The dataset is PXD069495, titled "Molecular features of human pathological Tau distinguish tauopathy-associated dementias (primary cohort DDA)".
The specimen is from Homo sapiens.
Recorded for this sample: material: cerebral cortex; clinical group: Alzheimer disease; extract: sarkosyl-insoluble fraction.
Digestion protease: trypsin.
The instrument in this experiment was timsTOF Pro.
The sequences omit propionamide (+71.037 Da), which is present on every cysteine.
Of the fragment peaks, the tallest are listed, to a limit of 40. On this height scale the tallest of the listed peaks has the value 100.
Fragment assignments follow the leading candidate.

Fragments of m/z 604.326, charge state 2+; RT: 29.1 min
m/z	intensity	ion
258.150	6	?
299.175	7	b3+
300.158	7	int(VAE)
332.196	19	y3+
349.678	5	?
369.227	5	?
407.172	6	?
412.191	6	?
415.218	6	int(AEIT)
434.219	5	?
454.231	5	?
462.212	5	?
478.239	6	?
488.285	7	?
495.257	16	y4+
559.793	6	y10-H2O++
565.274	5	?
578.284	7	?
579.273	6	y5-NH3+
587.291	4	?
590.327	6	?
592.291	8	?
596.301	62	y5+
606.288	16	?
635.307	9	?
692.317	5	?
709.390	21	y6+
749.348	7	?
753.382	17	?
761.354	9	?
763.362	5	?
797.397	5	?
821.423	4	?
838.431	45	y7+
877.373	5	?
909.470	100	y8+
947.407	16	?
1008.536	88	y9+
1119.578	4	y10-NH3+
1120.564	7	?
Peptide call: AQVAEITYGQK [99%]
Modifications: none
Elemental formula: C53H86N14O18
Calculated mass: 1206.6245 Da
Intensity explained: 67%
Bonds covered: 7 of 10
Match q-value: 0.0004
Source protein: Erlin-2 (ERLIN2, O94905)
Residues: 222-232
Species: Homo sapiens
Residues the ladder does not order: A1-Q2, G9-K11